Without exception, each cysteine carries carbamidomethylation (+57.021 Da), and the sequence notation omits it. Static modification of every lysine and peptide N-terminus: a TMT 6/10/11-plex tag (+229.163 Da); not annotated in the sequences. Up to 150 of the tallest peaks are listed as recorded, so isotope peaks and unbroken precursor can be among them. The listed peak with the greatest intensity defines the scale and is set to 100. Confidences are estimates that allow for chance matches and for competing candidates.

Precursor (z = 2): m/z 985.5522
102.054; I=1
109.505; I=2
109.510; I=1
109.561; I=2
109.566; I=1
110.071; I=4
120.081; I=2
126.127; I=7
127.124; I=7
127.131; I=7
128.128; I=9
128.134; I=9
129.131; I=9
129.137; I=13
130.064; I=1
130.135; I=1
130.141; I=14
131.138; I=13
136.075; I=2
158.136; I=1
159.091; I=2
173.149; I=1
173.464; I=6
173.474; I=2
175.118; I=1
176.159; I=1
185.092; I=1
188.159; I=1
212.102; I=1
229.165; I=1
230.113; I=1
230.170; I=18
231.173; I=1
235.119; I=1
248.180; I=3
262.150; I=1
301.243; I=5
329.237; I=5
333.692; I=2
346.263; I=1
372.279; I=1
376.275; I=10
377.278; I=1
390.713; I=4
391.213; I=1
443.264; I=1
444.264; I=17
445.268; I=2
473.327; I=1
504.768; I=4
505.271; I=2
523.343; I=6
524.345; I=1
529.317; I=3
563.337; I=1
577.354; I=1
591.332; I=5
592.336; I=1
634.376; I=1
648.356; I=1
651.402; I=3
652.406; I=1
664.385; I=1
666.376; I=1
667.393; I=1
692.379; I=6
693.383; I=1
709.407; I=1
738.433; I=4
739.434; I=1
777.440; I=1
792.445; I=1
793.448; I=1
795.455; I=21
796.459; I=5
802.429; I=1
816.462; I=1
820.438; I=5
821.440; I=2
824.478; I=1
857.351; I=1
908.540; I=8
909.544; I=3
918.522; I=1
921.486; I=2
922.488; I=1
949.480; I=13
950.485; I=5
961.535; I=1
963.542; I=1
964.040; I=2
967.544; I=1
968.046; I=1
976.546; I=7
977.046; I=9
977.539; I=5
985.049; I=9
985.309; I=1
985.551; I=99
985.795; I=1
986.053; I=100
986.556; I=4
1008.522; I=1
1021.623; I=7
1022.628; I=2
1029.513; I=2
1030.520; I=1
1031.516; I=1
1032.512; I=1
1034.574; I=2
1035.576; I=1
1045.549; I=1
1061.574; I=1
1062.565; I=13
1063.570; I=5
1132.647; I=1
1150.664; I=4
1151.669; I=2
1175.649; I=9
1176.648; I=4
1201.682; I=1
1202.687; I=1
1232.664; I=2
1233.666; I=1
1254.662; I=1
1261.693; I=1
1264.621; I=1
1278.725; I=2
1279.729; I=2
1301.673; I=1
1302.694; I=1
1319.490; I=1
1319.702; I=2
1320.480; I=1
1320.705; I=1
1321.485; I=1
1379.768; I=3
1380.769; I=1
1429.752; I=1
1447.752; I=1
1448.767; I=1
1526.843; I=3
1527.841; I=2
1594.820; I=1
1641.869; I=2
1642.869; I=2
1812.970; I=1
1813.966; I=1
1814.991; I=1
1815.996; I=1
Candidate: VDFTQELIGSQFK
Confidence in the match: 0.99
Mods: only the fixed ones | Theoretical neutral mass: 1969.0926 Da | Precursor error: -1.4 ppm | Matched intensity: 85% | Backbone bonds with an ion: 12 of 12 | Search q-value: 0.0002 | Protein: Putative iron-sulfur protein (CTHT_0071210, G0SFK9) | Protein's organism: Chaetomium thermophilum | Observed mass: 1969.090 Da | Order not fixed by the main ion series: none
Explained peaks: 376.275 (y(1)), 523.343 (y(2)), 651.402 (y(3)), 738.433 (y(4)), 795.455 (y(5)), 908.540 (y(6)), 1021.623 (y(7)), 1150.664 (y(8)), 1278.725 (y(9)), 1379.768 (y(10)), 1526.843 (y(11)), 1641.869 (y(12)), 329.237 (b(1)), 444.264 (b(2)), 591.332 (b(3)), 692.379 (b(4)), 820.438 (b(5)), 949.480 (b(6)), 1062.565 (b(7)), 1175.649 (b(8)), 1232.664 (b(9)), 1319.702 (b(10)), 1447.752 (b(11)), 1594.820 (b(12)), 634.376 (y(3)-NH3), 777.440 (y(5)-H2O), 1132.647 (y(8)-H2O), 1261.693 (y(9)-NH3), 802.429 (b(5)-H2O), 1429.752 (b(11)-H2O), 301.243 (a(1)), 563.337 (a(3)), 664.385 (a(4)), 792.445 (a(5)), 921.486 (a(6)), 1034.574 (a(7)), 976.546 (precursor-H2O++), 985.551 (precursor++), 212.102 (internal-TQ-H2O), 230.113 (internal-TQ), 102.054 (Imm-E), 120.081 (Imm-F), 230.170 (intact tag), 126.127 (tag reporter), 127.124 (tag reporter), 127.131 (tag reporter), 128.128 (tag reporter), 128.134 (tag reporter), 129.131 (tag reporter), 129.137 (tag reporter), 130.135 (tag reporter), 130.141 (tag reporter), 131.138 (tag reporter), 231.173 (intact tag isotope), 377.278 (y(1) isotope), 445.268 (b(2) isotope), 524.345 (y(2) isotope), 592.336 (b(3) isotope), 652.406 (y(3) isotope), 693.383 (b(4) isotope), 739.434 (y(4) isotope), 793.448 (a(5) isotope), 796.459 (y(5) isotope), 821.440 (b(5) isotope), 909.544 (y(6) isotope), 922.488 (a(6) isotope), 950.485 (b(6) isotope), 977.046 (precursor-H2O++ isotope), 977.539 (precursor-H2O++ 2nd isotope), 986.053 (precursor++ isotope), 986.556 (precursor++ 2nd isotope), 1022.628 (y(7) isotope), 1035.576 (a(7) isotope), 1063.570 (b(7) isotope), 1151.669 (y(8) isotope), 1176.648 (b(8) isotope), 1233.666 (b(9) isotope), 1279.729 (y(9) isotope), 1320.705 (b(10) isotope), 1380.769 (y(10) isotope), 1448.767 (b(11) isotope), 1527.841 (y(11) isotope), 1642.869 (y(12) isotope)

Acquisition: In terms of species, the sample is from Thermochaetoides thermophila. Conditions of this sample: strain: CGMCC 3.17990; material: mycelium; medium: CCM medium; time: 3 days growth; temperature: 30, 50 and 55 °C mixed in one TMT set; fraction: 10. The digestion used trypsin. Precursors were fragmented using HCD; instrument: Q Exactive Plus.